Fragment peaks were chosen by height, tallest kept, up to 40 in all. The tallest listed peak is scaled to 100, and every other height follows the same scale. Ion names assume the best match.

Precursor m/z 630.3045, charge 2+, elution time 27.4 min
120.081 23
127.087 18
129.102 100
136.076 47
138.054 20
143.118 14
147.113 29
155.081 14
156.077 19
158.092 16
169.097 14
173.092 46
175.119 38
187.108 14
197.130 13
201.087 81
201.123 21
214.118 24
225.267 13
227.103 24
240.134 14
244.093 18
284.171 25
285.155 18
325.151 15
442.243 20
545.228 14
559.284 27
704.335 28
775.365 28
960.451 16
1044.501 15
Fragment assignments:
120.08  immonium F
129.10  y1-H2O
147.11  y1
173.09  a2
201.09  b2
284.17  y2
285.16  internal VNA
442.24  y4
704.34  y6
775.37  y7
960.45  y9
Peptide call: AEVNAAFDSAHK
Conf.: 0.99
PTMs: none; Elemental formula: C54H82N16O19; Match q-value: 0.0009

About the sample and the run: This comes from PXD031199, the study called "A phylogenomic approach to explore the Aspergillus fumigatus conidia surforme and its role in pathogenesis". Sample details: material: conidial surface peptides (trypsin shaving); medium: potato dextrose agar. The protease used was trypsin. Tandem mass spectra were obtained on Q Exactive HF.